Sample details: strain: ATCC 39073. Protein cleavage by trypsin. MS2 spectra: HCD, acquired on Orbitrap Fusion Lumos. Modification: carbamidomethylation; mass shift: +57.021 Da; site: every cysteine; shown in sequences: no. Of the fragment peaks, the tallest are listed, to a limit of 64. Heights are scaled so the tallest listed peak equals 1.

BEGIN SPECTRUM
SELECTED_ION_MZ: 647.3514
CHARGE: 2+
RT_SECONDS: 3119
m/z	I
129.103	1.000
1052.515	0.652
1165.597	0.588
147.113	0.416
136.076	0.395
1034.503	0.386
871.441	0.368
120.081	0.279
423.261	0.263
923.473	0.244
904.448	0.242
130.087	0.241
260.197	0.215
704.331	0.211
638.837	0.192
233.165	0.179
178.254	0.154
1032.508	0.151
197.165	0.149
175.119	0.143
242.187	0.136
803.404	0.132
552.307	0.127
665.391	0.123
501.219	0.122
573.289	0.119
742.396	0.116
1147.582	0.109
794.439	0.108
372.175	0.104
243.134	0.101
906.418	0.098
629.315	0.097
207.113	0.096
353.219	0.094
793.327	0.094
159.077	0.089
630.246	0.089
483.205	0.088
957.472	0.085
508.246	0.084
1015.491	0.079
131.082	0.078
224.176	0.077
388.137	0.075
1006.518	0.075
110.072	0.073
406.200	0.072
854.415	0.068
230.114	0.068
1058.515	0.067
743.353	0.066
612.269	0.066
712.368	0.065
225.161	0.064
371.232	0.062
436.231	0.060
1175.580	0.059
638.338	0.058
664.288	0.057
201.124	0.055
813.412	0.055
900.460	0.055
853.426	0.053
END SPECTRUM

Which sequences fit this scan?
{"KLEEELEYLK": "99%"}

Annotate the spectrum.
[(129.103, "y1-18"), (130.087, "y1-17"), (136.076, "immonium Y"), (147.113, "y1"), (224.176, "b2-18"), (225.161, "b2-17"), (242.187, "b2"), (243.134, "internal LE"), (260.197, "y2"), (353.219, "b3-18"), (371.232, "b3"), (372.175, "internal LEE"), (388.137, "internal EEE"), (406.200, "internal LEY"), (423.261, "y3"), (436.231, "b7^2"), (501.219, "internal LEEE"), (552.307, "y4"), (629.315, "b5"), (638.338, "parent-18^2"), (638.837, "parent-17^2"), (665.391, "y5"), (742.396, "b6"), (794.439, "y6"), (853.426, "b7-18"), (854.415, "b7-17"), (871.441, "b7"), (923.473, "y7"), (1034.503, "b8"), (1052.515, "y8"), (1147.582, "b9"), (1165.597, "y9")]

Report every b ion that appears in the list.
b2, b3, b5, b6, b7, b8 and b9.

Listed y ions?
y1, y2, y3, y4, y5, y6, y7, y8 and y9.